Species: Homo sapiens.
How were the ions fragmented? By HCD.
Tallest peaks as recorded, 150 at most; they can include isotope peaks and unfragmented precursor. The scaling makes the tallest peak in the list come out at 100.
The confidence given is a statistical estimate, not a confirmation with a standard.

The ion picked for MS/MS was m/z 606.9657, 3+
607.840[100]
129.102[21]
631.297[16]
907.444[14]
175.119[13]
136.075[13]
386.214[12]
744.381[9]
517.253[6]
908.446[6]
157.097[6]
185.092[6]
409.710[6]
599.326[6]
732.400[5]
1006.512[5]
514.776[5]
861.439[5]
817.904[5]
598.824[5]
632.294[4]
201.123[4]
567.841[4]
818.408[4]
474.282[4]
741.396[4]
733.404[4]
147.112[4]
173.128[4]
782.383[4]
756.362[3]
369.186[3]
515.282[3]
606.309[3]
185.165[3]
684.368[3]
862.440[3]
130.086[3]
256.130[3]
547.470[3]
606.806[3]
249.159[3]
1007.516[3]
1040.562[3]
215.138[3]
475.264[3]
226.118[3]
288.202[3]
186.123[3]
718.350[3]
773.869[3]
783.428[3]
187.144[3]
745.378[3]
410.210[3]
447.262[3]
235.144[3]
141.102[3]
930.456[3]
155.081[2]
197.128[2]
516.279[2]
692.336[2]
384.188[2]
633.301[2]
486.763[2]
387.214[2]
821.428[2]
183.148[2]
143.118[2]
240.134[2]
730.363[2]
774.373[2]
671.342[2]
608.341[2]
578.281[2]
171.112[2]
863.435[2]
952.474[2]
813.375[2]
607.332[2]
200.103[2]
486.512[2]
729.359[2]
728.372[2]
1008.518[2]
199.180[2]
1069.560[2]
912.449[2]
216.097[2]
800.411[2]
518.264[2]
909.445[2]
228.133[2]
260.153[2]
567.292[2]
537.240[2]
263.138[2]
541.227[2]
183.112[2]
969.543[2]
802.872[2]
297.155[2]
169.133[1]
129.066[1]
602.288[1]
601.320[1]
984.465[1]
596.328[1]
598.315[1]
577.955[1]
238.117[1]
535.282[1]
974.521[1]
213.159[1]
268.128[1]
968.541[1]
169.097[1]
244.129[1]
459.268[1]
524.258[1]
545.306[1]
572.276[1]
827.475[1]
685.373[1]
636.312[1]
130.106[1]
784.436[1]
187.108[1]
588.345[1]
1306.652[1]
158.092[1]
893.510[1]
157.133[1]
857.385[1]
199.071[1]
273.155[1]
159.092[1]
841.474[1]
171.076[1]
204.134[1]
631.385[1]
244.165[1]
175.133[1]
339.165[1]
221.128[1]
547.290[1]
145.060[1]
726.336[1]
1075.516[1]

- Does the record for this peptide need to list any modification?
  No, none.

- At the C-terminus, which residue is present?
  Glycine, G.

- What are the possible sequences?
  SPAQEDGKVYINMPGRG
Reliability: secure, 99%

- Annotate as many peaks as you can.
  136.075 imm. Y | 157.097 a2 | 185.092 b2 | 228.133 a3 | 238.117 b3-H2O | 256.130 b3 | 297.155 internal PAQ | 369.186 y4-NH3 | 384.188 b4 | 386.214 y4 | 387.214 y4 isotope | 517.253 y5 | 541.227 internal PAQED | 577.955 y16+++ | 596.328 y11++ | 631.297 y6 | 718.350 y13++ | 744.381 y7 | 745.378 y7 isotope | 773.869 y14-NH3++ | 774.373 y14-NH3++ isotope | 782.383 y14++ | 813.375 b8 | 817.904 y15++ | 818.408 y15++ isotope | 907.444 y8 | 908.446 y8 isotope | 909.445 y8 2nd isotope | 912.449 b9 | 1006.512 y9 | 1007.516 y9 isotope | 1008.518 y9 2nd isotope | 1075.516 b10 | 1306.652 y12